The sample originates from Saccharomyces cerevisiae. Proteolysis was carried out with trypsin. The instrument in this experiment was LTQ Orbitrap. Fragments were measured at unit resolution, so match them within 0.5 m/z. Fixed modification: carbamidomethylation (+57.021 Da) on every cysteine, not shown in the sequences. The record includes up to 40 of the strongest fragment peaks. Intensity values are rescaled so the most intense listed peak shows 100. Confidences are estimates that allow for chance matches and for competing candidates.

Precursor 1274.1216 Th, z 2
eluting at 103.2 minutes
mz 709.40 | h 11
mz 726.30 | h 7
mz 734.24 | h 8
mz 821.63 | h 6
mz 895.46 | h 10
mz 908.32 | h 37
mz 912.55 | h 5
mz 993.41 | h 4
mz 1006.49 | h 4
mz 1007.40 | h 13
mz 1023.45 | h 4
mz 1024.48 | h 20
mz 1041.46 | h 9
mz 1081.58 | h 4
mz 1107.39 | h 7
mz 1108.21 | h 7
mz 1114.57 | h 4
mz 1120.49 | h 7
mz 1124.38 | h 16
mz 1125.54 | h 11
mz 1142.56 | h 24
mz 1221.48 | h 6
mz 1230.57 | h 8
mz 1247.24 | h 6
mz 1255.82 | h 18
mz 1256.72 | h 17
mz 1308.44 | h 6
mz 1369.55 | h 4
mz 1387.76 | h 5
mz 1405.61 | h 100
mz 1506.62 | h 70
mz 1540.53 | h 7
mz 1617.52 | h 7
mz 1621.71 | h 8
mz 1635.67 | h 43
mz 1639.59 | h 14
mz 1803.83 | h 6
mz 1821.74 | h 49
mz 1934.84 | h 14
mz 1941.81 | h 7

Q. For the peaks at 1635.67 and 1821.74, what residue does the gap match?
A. Between the peaks lies a gap of 186.07, matching tryptophan (W), for which the residue mass is 186.08.

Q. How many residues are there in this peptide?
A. Residue count: 24.

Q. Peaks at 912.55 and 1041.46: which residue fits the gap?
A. Here the gap is 128.91, a match for glutamate (E) with its residue mass of 129.04.

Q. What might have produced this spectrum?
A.
  DGVNNLLWETPSTLVSSGADACIK [0.99]

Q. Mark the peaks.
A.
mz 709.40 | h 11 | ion b7-NH3
mz 726.30 | h 7 | ion b7
mz 734.24 | h 8 | ion y7
mz 821.63 | h 6 | ion unassigned
mz 895.46 | h 10 | ion b8-NH3
mz 908.32 | h 37 | ion y9
mz 912.55 | h 5 | ion b8
mz 993.41 | h 4 | ion unassigned
mz 1006.49 | h 4 | ion unassigned
mz 1007.40 | h 13 | ion y10
mz 1023.45 | h 4 | ion b9-H2O
mz 1024.48 | h 20 | ion y19++ or b9-NH3
mz 1041.46 | h 9 | ion b9
mz 1081.58 | h 4 | ion y20++
mz 1107.39 | h 7 | ion unassigned
mz 1108.21 | h 7 | ion unassigned
mz 1114.57 | h 4 | ion a10
mz 1120.49 | h 7 | ion y11
mz 1124.38 | h 16 | ion b10-H2O
mz 1125.54 | h 11 | ion b10-H2O 13C
mz 1142.56 | h 24 | ion b10
mz 1221.48 | h 6 | ion unassigned
mz 1230.57 | h 8 | ion unassigned
mz 1247.24 | h 6 | ion unassigned
mz 1255.82 | h 18 | ion unassigned
mz 1256.72 | h 17 | ion unassigned
mz 1308.44 | h 6 | ion unassigned
mz 1369.55 | h 4 | ion unassigned
mz 1387.76 | h 5 | ion unassigned
mz 1405.61 | h 100 | ion y14
mz 1506.62 | h 70 | ion y15
mz 1540.53 | h 7 | ion b14
mz 1617.52 | h 7 | ion unassigned
mz 1621.71 | h 8 | ion b15-H2O
mz 1635.67 | h 43 | ion y16
mz 1639.59 | h 14 | ion b15
mz 1803.83 | h 6 | ion y17-H2O
mz 1821.74 | h 49 | ion y17
mz 1934.84 | h 14 | ion y18
mz 1941.81 | h 7 | ion b19

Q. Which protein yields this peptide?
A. Actin-interacting protein 1 (AIP1, P46680), residues 585 to 608.